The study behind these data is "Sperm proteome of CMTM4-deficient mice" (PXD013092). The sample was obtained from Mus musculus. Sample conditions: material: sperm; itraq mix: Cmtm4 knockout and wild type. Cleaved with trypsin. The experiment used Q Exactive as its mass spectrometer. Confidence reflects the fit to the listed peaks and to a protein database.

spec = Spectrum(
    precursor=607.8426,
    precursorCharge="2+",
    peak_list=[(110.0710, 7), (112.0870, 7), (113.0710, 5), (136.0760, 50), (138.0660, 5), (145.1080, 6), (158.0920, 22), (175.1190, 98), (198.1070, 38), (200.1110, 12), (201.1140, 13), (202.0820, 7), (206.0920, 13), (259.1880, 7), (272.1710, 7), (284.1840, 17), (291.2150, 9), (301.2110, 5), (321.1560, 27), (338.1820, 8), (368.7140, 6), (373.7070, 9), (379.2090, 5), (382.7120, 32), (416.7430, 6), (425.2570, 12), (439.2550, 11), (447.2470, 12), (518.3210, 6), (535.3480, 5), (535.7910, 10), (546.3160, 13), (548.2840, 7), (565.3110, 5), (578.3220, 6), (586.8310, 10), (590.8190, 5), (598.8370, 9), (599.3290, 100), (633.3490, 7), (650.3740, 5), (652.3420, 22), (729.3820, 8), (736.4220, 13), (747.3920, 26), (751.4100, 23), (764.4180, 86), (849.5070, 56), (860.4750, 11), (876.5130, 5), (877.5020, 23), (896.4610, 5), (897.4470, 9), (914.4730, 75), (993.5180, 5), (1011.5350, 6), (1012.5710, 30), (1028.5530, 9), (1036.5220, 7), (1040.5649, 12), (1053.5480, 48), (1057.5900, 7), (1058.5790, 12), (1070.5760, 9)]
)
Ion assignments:
175.1190	y1
338.1820	y2
565.3110	y4
652.3420	y5
751.4100	y6
914.4730	y7
301.2110	b1
650.3740	b4
764.4180	b5
382.7120	b5(2+)
877.5020	b6
439.2550	b6(2+)
1040.5649	b7
158.0920	y1-17
321.1560	y2-17
548.2840	y4-17
896.4610	y7-18
897.4470	y7-17
447.2470	b2-17
546.3160	b3-17
633.3490	b4-17
747.3920	b5-17
373.7070	b5-18(2+)
860.4750	b6-17
535.3480	a3
736.4220	a5
849.5070	a6
1012.5710	a7
598.8370	p-18(2+)
599.3290	p-17(2+)
202.0820	SN internal
112.0870	imm(R-17)
136.0760	imm(Y)
145.1080	cleaved tag
Best hit: [+144.1021]-RYVSNIYR
Chance of being right: 0.99
Chemical formula: C52[13C]3H87N16[15N]O14
Theoretical neutral mass: 1213.6689 Da
Error: +1.4 ppm
Protein match: Calicin (Ccin, Q8CDE2)
Taxon: Mus musculus
Stretches of unproven order: none